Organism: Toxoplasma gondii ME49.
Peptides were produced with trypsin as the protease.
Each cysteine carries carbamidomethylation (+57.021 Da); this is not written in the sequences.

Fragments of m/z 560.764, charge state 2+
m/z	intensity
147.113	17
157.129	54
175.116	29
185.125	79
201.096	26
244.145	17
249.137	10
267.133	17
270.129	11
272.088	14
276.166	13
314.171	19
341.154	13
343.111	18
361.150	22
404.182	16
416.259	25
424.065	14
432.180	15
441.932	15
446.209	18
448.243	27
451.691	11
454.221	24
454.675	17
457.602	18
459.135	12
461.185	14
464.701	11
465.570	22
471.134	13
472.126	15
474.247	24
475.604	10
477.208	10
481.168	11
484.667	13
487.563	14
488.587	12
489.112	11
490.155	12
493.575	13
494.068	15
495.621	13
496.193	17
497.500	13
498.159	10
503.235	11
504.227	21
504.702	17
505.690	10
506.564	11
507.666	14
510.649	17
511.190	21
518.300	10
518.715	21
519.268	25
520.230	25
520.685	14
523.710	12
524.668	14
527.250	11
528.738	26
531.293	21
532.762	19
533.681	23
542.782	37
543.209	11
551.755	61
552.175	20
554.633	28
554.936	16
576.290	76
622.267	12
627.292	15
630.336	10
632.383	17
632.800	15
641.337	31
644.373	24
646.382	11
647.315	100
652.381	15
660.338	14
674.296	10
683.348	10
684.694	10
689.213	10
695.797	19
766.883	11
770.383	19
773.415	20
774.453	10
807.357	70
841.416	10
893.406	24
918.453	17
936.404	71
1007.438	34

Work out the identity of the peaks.
y1 +R = 175.116, y4 +ASW = 519.268, y5 +G = 576.290, y7 +CA = 807.357, y7(2+) = 404.182, y8 +E = 936.404, y9 +A = 1007.438, y9(2+) = 504.227, b3 +LAE = 314.171, p-18(2+) = 551.755

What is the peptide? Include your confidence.
LAECAGASWR (confident)

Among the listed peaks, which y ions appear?
y1, y4, y5, y7, y8 and y9.

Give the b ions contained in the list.
b3.

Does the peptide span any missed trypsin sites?
Missed cleavages: none.

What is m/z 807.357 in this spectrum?
For m/z 807.357, the assignment is y7: the last 7 residues (CAGASWR), charge 1+.